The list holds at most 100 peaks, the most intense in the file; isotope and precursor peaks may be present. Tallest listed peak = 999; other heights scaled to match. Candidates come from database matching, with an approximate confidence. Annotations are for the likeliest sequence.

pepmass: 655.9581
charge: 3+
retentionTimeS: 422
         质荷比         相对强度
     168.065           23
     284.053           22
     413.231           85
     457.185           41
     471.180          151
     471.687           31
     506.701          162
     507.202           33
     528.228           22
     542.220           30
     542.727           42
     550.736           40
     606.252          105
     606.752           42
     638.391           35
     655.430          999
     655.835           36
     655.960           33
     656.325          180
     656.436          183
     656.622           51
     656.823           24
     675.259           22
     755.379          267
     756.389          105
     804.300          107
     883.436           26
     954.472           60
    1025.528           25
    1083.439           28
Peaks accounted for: 413.231 [y3] | 471.180 [b7²⁺] | 506.701 [b8²⁺] | 507.202 [b8²⁺ isotope] | 542.220 [b9²⁺] | 606.252 [b10²⁺] | 606.752 [b10²⁺ isotope] | 655.960 [p³⁺] | 675.259 [b5] | 755.379 [y7] | 756.389 [y7 isotope] | 804.300 [b6] | 883.436 [y8] | 954.472 [y9] | 1025.528 [y10] | 1083.439 [b9]
Candidate: C(+57.02)RDNEEHAAQPSTGTHR 90%
PTMs: carbamidomethylation on C1 | Molecular formula: C76H120N30O30S | Calculated monoisotopic mass: 1964.8507 Da | Precursor mass error: +0.9 ppm | Bonds covered: 7 of 16 | Order not fixed by the main ion series: C1-E5, P11-G14, T15-R17

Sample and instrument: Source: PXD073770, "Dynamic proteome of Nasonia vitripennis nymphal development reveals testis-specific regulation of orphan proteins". The sample originates from Nasonia vitripennis. Protease used: trypsin. The instrument was Q Exactive HF.